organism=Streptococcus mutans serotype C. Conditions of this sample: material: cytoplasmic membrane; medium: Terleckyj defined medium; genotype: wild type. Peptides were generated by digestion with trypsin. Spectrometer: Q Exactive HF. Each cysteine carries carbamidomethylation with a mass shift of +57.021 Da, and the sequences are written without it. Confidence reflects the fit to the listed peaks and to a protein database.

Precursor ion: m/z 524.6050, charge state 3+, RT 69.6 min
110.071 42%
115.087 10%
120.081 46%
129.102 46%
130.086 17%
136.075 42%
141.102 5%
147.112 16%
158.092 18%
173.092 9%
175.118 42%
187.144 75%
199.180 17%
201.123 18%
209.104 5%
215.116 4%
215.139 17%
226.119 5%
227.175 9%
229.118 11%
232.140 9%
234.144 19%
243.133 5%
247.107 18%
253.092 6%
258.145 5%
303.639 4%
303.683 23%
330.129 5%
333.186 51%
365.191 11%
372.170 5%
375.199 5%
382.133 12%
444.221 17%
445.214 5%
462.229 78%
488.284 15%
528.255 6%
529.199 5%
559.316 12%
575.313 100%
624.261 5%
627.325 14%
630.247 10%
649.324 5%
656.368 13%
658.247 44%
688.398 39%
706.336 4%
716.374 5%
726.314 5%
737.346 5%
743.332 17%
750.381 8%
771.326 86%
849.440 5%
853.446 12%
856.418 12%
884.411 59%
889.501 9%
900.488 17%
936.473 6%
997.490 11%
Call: FEDHELIILETGR - 99%
Modified residues: none
Theoretical neutral mass: 1570.7991 Da
Error: -3.8 ppm
Share of listed intensity explained: 60%
Bonds covered: 9 of 12
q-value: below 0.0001
Order not fixed by the main ion series: F1-H4
Ions assigned:
* 110.07 = immonium H
* 120.08 = immonium F
* 158.09 = y1-NH3
* 175.12 = y1
* 199.18 = int(LI-CO)
* 215.12 = y2-NH3
* 215.14 = int(EL-CO)
* 227.18 = int(LI)
* 232.14 = y2
* 243.13 = int(EL)
* 253.09 = int(DH)
* 333.19 = y3
* 382.13 = int(EDH)
* 444.22 = y4-H2O
* 462.23 = y4
* 529.20 = b4
* 575.31 = y5
* 630.25 = a5
* 658.25 = b5
* 688.40 = y6
* 743.33 = a6
* 771.33 = b6
* 856.42 = a7
* 884.41 = b7
* 997.49 = b8